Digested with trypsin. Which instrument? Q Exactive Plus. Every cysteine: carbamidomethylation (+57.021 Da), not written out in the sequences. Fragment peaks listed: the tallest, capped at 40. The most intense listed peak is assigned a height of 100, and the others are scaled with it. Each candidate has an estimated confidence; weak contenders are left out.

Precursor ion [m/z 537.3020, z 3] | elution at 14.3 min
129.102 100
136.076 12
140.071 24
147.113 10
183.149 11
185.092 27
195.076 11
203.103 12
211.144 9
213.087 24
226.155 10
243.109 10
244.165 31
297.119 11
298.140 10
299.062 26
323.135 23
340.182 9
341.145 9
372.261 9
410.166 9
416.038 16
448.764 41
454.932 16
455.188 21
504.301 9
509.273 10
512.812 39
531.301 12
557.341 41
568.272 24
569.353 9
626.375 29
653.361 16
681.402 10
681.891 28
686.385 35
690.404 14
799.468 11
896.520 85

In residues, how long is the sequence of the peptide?
14 residues in total.

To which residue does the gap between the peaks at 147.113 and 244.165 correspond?
The gap amounts to 97.052; the matching residue is proline (P) at residue mass 97.053.

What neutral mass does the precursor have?
That works out to 1608.884 Da: (m/z − 1.00728) × 3.

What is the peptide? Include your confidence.
* ETQNLKPLEGQKPK (99%)

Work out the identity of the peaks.
y1 +K at 147.113, y2 +P at 244.165, y3 +K at 372.261, y5 +GQ at 557.341, y6 +E at 686.385, y7 +L at 799.468, y8 +P at 896.520, y8++ at 448.764, y9++ +K at 512.812, y10++ +L at 569.353, y11++ +N at 626.375, y12++ +Q at 690.404, y1-H2O at 129.102, y2-H2O at 226.155, y9-NH3++ at 504.301, y12-H2O++ at 681.402, y12-NH3++ at 681.891, b2-H2O at 213.087, b3-H2O at 341.145, b4-H2O at 455.188, b5-H2O at 568.272, a2 at 203.103, prec-H2O+++ at 531.301, int PL-CO at 183.149, int PL at 211.144, int QN at 243.109, int PLEGQK at 653.361

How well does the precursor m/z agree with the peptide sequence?
The error is +0.4 ppm relative to the theoretical m/z of 537.3018.

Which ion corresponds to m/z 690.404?
The peak at m/z 690.404 is the ion y12++, which here means the last 12 residues (QNLKPLEGQKPK), charge 2+.

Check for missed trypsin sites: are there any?
Zero missed sites.